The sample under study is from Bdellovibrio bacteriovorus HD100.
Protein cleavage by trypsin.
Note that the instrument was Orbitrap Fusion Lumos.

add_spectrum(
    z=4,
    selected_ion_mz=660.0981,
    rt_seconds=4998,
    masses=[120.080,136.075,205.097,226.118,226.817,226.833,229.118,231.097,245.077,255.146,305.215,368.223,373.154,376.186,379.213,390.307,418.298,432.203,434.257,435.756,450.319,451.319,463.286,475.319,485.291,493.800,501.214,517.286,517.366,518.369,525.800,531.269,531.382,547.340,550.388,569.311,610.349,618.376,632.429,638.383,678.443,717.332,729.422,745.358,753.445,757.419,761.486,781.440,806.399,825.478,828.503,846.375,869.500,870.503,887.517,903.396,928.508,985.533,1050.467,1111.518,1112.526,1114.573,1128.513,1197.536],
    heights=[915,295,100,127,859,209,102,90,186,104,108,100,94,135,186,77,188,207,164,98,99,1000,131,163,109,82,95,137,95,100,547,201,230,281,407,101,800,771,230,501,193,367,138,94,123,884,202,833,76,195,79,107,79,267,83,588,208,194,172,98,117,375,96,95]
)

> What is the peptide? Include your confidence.
[TMTpro]-GTFFLDEIGDTSPQM[Oxidation]QVK[TMTpro]
Certainty: high, 99%

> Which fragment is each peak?
ion	m/z
y1+	451.319
F immonium	120.080
b4+	757.419
b3+	610.349
y6++	525.800
y2+	550.388
b7+	1114.573
b5+	870.503
y4-CH4SO+	761.486
y4+	825.478
b6+	985.533
y3+	678.443
a4+	729.422
y6-NH3++	517.286
internal-FLD	376.186
b2+	463.286
cleaved tag	305.215
y7++	569.311
internal-PQM[Oxidation]Q	501.214
internal-PQM[Oxidation]	373.154
y6-CH4SO++	493.800
Probably co-isolated: [TMTpro]-EIAYFFGEGEVC[Carbamidomethyl]PR, charge 3, m/z 659.99; its peaks: y3+ 432.203, y4+ 531.269, b2+ 547.340, b3+ 618.376, y6+ 717.332, b4+ 781.440, y7+ 846.375, y8+ 903.396, b5+ 928.508, y9+ 1050.467, y10+ 1197.536